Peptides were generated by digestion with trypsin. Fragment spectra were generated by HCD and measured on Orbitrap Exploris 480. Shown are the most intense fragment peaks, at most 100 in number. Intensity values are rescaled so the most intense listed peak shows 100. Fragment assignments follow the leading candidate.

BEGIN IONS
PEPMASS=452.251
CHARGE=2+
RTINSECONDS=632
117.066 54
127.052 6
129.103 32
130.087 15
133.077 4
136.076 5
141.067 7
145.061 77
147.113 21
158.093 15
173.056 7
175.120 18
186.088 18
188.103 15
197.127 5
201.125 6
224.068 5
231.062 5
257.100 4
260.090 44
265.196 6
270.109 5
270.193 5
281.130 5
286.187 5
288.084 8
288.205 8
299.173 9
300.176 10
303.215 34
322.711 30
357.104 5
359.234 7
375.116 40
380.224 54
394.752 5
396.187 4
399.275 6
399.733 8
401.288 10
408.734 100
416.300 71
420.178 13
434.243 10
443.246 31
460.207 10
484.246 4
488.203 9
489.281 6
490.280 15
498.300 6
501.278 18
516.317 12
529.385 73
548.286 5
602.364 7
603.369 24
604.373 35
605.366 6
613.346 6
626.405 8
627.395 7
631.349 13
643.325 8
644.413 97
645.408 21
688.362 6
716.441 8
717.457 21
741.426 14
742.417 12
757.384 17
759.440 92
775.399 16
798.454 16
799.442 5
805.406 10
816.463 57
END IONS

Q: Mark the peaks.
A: y1+ +R = 175.120 | y2+ +I = 288.205 | y3+ +K = 416.300 | y5+ +VE = 644.413 | y5++ = 322.711 | y6+ +D = 759.440 | y6++ = 380.224 | y7+ +G = 816.463 | y7++ = 408.734 | b2+ +SG = 145.061 | b3+ +D = 260.090 | b5+ +VE = 488.203 | y1-NH3+ = 158.093 | y2-H2O+ = 270.193 | y3-NH3+ = 399.275 | y5-H2O+ = 626.405 | y6-H2O+ = 741.426 | y6-NH3+ = 742.417 | y7-H2O+ = 798.454 | y7-NH3+ = 799.442 | y7-H2O++ = 399.733 | b2-H2O+ = 127.052 | a2+ = 117.066 | a5+ = 460.207 | parent-H2O++ = 443.246 | internal GD = 173.056

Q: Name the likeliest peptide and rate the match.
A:
  SGDVEKIR 98%